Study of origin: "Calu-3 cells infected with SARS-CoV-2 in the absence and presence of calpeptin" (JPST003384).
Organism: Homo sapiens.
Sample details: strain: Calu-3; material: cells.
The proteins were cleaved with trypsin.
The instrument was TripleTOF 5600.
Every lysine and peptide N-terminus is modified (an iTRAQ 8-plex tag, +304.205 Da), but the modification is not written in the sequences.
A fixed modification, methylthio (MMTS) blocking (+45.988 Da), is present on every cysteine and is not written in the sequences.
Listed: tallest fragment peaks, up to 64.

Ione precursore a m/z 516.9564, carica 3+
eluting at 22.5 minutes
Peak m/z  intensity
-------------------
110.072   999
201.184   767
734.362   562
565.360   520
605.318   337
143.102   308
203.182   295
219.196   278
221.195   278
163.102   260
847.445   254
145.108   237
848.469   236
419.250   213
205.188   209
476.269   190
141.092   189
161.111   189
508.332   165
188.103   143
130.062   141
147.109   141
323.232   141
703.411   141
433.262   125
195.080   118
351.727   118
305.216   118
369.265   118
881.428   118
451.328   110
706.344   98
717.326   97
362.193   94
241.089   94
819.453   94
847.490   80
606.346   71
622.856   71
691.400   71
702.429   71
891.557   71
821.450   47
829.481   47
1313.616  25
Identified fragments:
Imm-H: 110.072
b1: 419.250
b2: 476.269
y2: 508.332
y3: 565.360
b3: 605.318
y4: 702.429
b4-NH3: 717.326
b4: 734.362
a5: 819.453
b5: 847.445
Peptide call: NGEELHGGK, 0.99
Modifications: only the fixed ones
Molecular formula: C52[13C]14H109N19[15N]2O21
Calculated mass: 1547.8517 Da
Error: -2.8 ppm
Intensity explained: 39%
Cleavages seen: 7 of 8
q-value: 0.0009
From protein: Vacuolar protein sorting-associated protein 35 (VPS35, Q96QK1)
Position in protein: 686-694
Organism: Homo sapiens
Measured neutral mass: 1547.847 Da
Residues whose order the peaks leave open: G8-K9